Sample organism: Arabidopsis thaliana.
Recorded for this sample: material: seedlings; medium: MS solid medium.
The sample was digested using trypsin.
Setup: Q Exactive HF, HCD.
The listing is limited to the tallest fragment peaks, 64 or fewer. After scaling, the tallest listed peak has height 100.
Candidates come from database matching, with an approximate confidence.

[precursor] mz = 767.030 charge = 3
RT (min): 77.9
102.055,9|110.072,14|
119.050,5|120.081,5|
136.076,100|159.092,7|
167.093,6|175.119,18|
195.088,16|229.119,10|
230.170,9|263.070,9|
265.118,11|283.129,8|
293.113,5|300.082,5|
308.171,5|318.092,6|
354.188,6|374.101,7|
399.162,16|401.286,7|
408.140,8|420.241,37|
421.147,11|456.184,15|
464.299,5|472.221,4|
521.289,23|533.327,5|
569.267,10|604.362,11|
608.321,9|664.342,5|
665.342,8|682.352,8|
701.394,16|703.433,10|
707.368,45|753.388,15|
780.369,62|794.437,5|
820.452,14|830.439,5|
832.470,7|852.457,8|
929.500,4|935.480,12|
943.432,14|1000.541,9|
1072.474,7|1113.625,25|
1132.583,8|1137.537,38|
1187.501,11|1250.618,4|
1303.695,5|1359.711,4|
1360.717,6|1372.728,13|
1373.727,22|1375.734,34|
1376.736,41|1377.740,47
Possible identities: {"[+304.2071]-DTSGDYEDM[+15.9949]LVALLGHGDA": "99%"}
Molecular formula: C91[13C]7H152N22[15N]2O37S
Explained intensity: 41%
Peak annotations: 136.076: imm Y | 780.369: b5 | 420.241: b1 | 521.289: b2 | 399.162: y4 | 456.184: y5 | 753.388: y8 | 110.072: imm H | 943.432: b6 | 1187.501: b8 | 569.267: y6 | 608.321: b3 | 102.055: imm E | 665.342: b4 | 852.457: y9 | 682.352: y7 | 408.140: internal DYE | 1072.474: b7 | 308.171: internal LGH | 664.342: y7-H2O
Likely also present: [+304.2071]-DLAVEGNEIIR [z=2] - 175.119: y1 | 401.286: y3 | 533.327: b2 | 604.362: b3 | 701.394: y6 | 703.433: b4 | 830.439: y7 | 832.470: b5 | 929.500: y8 | 1000.541: y9 | 1113.625: y10 | 1132.583: b8